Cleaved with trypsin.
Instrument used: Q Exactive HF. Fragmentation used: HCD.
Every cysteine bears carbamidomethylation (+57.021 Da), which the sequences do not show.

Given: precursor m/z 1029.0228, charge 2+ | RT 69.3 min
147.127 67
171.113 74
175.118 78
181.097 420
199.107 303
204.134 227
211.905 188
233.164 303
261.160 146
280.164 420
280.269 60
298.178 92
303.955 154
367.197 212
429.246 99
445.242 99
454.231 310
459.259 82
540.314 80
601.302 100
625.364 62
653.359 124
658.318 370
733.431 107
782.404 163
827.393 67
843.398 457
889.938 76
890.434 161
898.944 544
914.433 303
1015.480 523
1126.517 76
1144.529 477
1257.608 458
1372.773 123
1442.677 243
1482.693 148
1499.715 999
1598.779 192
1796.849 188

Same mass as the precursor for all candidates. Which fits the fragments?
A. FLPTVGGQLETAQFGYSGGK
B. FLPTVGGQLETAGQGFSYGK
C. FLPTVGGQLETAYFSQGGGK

It is B, FLPTVGGQLETAGQGFSYGK. The b and y ions that match come to 13 for A, 16 for B and 13 for C.

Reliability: 99%
Marked peaks:
171.113,internal-PT-CO
181.097,internal-PT-H2O
199.107,internal-PT
204.134,y2
233.164,a2
261.160,b2
280.164,internal-PTV-H2O
298.178,internal-PTV
367.197,y3
454.231,y4
459.259,b4
540.314,b5-H2O
601.302,y5
658.318,y6
843.398,y8
889.938,y18-H2O^2
890.434,y18-NH3^2
898.944,y18^2
914.433,y9
1015.480,y10
1126.517,y11-H2O
1144.529,y11
1257.608,y12
1442.677,y14
1482.693,y15-NH3
1499.715,y15
1598.779,y16